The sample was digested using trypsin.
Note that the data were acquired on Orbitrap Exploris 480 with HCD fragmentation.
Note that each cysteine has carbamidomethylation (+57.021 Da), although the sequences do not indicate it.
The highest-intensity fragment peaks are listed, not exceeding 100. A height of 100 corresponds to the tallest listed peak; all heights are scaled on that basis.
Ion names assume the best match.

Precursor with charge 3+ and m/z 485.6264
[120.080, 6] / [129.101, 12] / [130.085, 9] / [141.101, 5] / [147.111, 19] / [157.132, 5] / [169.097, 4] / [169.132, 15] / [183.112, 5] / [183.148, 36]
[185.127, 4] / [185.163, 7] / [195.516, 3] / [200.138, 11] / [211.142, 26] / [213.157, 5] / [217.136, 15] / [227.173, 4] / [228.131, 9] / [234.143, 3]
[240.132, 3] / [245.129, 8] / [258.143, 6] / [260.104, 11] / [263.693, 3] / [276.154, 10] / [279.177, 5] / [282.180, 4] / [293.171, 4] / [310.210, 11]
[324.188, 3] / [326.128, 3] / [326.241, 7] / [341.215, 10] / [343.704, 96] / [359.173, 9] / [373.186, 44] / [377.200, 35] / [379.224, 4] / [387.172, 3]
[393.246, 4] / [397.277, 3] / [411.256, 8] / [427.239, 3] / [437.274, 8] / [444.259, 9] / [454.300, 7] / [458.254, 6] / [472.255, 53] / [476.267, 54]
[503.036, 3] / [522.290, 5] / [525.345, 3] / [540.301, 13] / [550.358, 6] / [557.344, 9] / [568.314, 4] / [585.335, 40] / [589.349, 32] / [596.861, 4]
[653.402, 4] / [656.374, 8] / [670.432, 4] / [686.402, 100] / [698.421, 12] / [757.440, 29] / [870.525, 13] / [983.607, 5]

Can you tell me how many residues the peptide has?
Residues: 13.

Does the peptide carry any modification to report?
No modification to report.

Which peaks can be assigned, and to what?
129.101 is y1-H2O; 130.085 is y1-NH3; 141.101 is int(AP-CO); 147.111 is y1; 157.132 is int(LA-CO); 169.097 is int(AP); 183.148 is int(PI-CO); 185.127 is int(LA); 185.163 is int(VI-CO); 200.138 is int(QV-CO); 211.142 is int(PI); 213.157 is int(VI); 217.136 is a2; 227.173 is int(IL); 228.131 is int(QV); 245.129 is b2; 258.143 is y2-H2O; 260.104 is int(MQ); 276.154 is y2; 282.180 is int(LAP); 310.210 is int(PIV); 326.241 is int(VIL); 341.215 is int(QVI); 343.704 is y6^2+; 359.173 is int(MQV); 373.186 is b3; 377.200 is y3; 379.224 is y7^2+; 397.277 is int(VILA); 411.256 is int(PIVT); 444.259 is a4; 454.300 is int(QVIL); 458.254 is y4-H2O; 472.255 is b4; 476.267 is y4; 540.301 is int(PIVTE); 557.344 is a5; 568.314 is b5-NH3; 585.335 is b5; 589.349 is y5; 596.861 is y11-H2O^2+; 686.402 is y6; 698.421 is b6; 757.440 is y7; 870.525 is y8; 983.607 is y9

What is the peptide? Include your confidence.
LMQVILAPIVTEK
Confidence: very strong, 99%
Other contenders: n/a

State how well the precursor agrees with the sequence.
A theoretical m/z of 485.6266 puts the error at -0.3 ppm.

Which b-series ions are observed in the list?
b2, b3, b4, b5 and b6.

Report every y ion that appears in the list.
y1, y2, y3, y4, y5, y6, y7, y8 and y9.